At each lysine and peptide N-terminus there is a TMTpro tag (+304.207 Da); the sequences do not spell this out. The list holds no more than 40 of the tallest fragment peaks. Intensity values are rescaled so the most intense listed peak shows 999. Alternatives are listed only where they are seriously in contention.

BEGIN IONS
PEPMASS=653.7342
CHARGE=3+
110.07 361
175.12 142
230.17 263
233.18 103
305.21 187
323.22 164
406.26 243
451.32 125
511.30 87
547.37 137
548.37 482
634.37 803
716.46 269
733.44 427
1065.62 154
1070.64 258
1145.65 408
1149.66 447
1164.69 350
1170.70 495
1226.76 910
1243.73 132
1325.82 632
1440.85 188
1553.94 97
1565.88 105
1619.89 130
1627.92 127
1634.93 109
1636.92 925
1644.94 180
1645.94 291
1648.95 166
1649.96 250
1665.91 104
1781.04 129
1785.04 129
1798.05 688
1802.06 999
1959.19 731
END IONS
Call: TIDVPISGRPAPK (confidence 99%)
Modifications: only the fixed ones
Chemical formula: C76[13C]14H153N19[15N]4O24
Precursor error: -0.1 ppm
Intensity explained: 41%
Cleavages seen: 7 of 12
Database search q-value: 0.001
Protein match: Titin (TTN, Q8WZ42)
Protein positions: 29593-29605
Protein's organism: Homo sapiens
Neutral mass: 1958.181 Da
Fragment assignments:
| m/z | ion |
|---|---|
| 451.32 | y1 |
| 548.37 | y2 |
| 716.46 | y4 |
| 1226.76 | y9 |
| 1325.82 | y10 |
| 1440.85 | y11 |
| 1553.94 | y12 |
| 406.26 | b1 |
| 634.37 | b3 |
| 733.44 | b4 |
| 1243.73 | b9 |
| 1959.19 | prec |
| 511.30 | internal PISGR |
| 305.21 | cleaved tag |

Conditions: Biological source: Homo sapiens. The study seeks molecular signatures of myocardial recovery (reverse remodeling) after left ventricular assist device support in heart failure. Paired pre- and post-LVAD myocardial samples from responders and non-responders, plus non-failing control hearts, were profiled by RNA-seq and TMT proteomics and phosphoproteomics, with follow-up in rodent cardiomyocytes and engineered heart tissues. The enzyme used for digestion was trypsin. The mass spectrometer was Q Exactive HF-X. Multiply charged fragments may be listed at their singly charged m/z, since the data were charge-deconvoluted.